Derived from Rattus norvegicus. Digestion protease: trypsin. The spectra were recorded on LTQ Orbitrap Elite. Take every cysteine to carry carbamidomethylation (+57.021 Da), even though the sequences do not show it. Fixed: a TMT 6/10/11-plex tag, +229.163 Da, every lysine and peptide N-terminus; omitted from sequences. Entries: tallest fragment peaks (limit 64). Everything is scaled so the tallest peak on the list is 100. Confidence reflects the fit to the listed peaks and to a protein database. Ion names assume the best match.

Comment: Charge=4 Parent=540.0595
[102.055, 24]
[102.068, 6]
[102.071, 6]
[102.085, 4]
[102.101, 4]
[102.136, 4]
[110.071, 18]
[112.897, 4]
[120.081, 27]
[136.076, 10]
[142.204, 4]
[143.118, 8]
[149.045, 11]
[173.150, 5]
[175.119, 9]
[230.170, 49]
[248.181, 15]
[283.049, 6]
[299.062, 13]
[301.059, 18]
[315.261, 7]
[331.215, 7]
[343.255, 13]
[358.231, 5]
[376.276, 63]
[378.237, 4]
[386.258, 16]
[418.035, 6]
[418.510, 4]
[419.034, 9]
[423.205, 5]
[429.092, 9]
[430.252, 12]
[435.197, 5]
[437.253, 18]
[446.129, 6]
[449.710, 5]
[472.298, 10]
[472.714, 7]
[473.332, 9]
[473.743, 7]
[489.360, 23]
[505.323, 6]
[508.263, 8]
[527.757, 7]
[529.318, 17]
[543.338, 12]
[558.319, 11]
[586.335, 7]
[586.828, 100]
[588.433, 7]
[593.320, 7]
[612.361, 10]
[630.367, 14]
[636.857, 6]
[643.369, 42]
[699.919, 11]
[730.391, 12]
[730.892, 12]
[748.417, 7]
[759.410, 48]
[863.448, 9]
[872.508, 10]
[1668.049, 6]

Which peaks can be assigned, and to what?
- y8^2, 586.828
- y1, 376.276
- tag ion, 230.170
- b5, 759.410
- y9^2, 643.369
- Imm-E, 102.055
- y5^2, 437.253
- b3, 529.318
- b4, 630.367
- b2, 430.252
- y7^2, 558.319
- y10^2, 699.919
- b4-18, 612.361
- b6, 872.508
- y3^2, 331.215
- y2, 505.323

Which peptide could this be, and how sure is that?
  EAVTEILGIEPDREK, very strong